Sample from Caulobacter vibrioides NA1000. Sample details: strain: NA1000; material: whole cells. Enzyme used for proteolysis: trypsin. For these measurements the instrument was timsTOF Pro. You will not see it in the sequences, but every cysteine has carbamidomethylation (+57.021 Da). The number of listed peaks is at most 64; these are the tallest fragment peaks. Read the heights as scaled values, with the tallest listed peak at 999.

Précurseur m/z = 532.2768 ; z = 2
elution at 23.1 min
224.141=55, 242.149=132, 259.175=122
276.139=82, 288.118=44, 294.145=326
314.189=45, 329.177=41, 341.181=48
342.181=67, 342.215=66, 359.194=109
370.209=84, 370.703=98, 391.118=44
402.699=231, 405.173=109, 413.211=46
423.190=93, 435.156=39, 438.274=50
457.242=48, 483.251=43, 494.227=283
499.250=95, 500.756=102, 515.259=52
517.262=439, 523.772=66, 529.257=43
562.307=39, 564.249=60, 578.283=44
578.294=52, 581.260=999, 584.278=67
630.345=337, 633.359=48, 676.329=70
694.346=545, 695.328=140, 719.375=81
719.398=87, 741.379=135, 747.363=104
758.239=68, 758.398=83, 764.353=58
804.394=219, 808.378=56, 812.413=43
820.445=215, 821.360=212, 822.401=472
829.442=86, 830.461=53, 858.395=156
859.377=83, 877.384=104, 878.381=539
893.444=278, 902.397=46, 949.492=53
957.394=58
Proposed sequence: GLAQISAEM[Oxidation]K
Confidence in the match: 0.99
Competing matches: none
Mass error: +1.0 ppm
Backbone bonds with an ion: 7 of 9
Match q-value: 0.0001
Protein: Acetyltransferase component of pyruvate dehydrogenase complex (CCNA_01803, A0A0H3C893)
Taxon: Caulobacter vibrioides
Measured neutral mass: 1062.539 Da
Order taken from the database: G1-L2, M9-K10
Marked peaks: {"294.145": "y2 +M[Oxidation]K", "423.190": "y3 +E", "494.227": "y4 +A", "581.260": "y5 +S", "694.346": "y6 +I", "822.401": "y7 +Q", "893.444": "y8 +A", "242.149": "b3 +GLA", "370.209": "b4 +Q", "276.139": "y2-H2O", "359.194": "y3-CH4SO", "405.173": "y3-H2O", "517.262": "y5-CH4SO", "630.345": "y6-CH4SO", "676.329": "y6-H2O", "758.398": "y7-CH4SO", "804.394": "y7-H2O", "402.699": "y7-H2O²⁺", "829.442": "y8-CH4SO", "224.141": "b3-H2O", "342.215": "a4", "523.772": "precursor-NH3²⁺", "288.118": "internal SAE", "435.156": "internal SAEM[Oxidation]"}